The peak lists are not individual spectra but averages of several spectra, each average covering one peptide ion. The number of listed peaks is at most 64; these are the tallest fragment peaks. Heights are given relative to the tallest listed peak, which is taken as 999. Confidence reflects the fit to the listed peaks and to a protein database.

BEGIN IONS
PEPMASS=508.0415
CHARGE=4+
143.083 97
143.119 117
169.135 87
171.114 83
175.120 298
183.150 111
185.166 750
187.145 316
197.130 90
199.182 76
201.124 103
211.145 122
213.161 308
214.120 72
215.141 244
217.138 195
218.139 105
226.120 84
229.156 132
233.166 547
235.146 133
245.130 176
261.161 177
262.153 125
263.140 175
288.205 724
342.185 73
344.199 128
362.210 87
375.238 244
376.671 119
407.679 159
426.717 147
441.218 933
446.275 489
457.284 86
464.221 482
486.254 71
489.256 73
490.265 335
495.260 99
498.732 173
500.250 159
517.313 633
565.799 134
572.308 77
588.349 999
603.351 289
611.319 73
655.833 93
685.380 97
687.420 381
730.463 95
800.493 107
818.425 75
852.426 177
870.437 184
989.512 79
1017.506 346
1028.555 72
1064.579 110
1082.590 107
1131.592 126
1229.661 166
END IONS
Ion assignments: 175.120 y1, 262.153 y2, 375.238 y3, 446.275 y4, 517.313 y5, 588.349 y6, 687.420 y7, 213.161 b2, 1082.590 b10, 1229.661 b11, 245.130 y2-NH3, 1064.579 b10-H2O, 185.166 a2, 214.120 internal AAA, 344.199 internal TFL-H2O, 362.210 internal TFL, 611.319 internal PDRIE
Candidate: VLPDRIETGTFLVAAAISR [0.99]
Mods: none
Calculated monoisotopic mass: 2028.1368 Da
Share of listed intensity explained: 37%
Protein match: UDP-N-acetylglucosamine 1-carboxyvinyltransferase (murA, P0A749)
Protein's organism: Escherichia coli
Order taken from the database: V1-L2, P3-T10

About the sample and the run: Organism(s): Escherichia coli. The technique used to fragment the peptides was HCD.